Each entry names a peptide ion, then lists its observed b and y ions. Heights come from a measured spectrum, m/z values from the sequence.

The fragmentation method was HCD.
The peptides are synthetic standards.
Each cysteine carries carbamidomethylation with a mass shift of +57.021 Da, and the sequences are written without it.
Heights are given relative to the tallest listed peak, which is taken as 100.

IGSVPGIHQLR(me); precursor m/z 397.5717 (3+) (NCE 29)
171.113 6 b2
189.135 6 y1
258.145 2 b3
284.172 9 y4^2+
302.219 3 y2
340.714 3 y5^2+
369.224 8 y6^2+
417.751 100 y7^2+
430.277 8 y3
467.285 3 y8^2+
539.312 3 y10^2+
567.336 18 y4
680.420 3 y5
737.442 12 y6
834.494 41 y7

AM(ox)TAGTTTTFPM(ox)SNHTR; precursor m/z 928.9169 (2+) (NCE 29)
175.119 5 y1
219.080 24 b2
276.167 4 y2
320.127 22 b3
391.165 5 b4
413.226 4 y3
448.186 2 b5
503.232 2 y8^2+
527.268 3 y4
549.234 4 b6
614.300 14 y5
733.838 10 y13^2+
769.357 11 y14^2+
819.881 14 y15^2+
858.389 100 y7
1005.457 33 y8
1106.505 35 y9
1207.552 37 y10
1308.600 32 y11
1409.648 13 y12
1466.669 34 y13
1537.706 9 y14
1638.754 5 y15

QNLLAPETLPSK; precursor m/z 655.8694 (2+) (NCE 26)
147.113 2 y1
234.145 1 y2
243.109 23 b2
331.198 41 y3
356.193 26 b3
386.216 6 y7^2+
421.735 2 y8^2+
444.282 3 y4
469.277 11 b4
540.314 8 b5
545.329 5 y5
771.425 100 y7
842.462 65 y8
955.546 37 y9
980.541 1 b9
1068.630 21 y10
1182.673 3 y11

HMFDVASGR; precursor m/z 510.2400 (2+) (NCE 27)
269.107 68 b2
390.210 7 y4
416.175 4 b3
489.278 21 y5
531.202 7 b4
604.305 18 y6
751.373 100 y7
882.414 50 y8

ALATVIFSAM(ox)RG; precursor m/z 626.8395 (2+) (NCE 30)
185.128 48 b2
256.166 23 b3
357.213 19 b4
379.176 7 y3
450.213 11 y4
456.282 12 b5
537.245 32 y5
684.313 82 y6
797.397 100 y7
896.466 27 y8
997.514 20 y9
1068.551 22 y10

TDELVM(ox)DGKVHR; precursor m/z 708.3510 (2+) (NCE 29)
175.119 40 y1
217.082 40 b2
312.178 40 y2
346.124 100 b3
411.246 26 y3
429.716 9 y7^2+
459.209 70 b4
479.250 28 y8^2+
535.792 42 y9^2+
539.341 7 y4
558.277 21 b5
596.363 63 y5
600.314 67 y10^2+
657.827 16 y11^2+
705.312 5 b6
711.390 49 y6
820.339 7 b7
858.425 84 y7
957.493 53 y8
1005.456 5 b9
1070.578 12 y9
1104.524 9 b10
1199.620 5 y10
1241.583 9 b11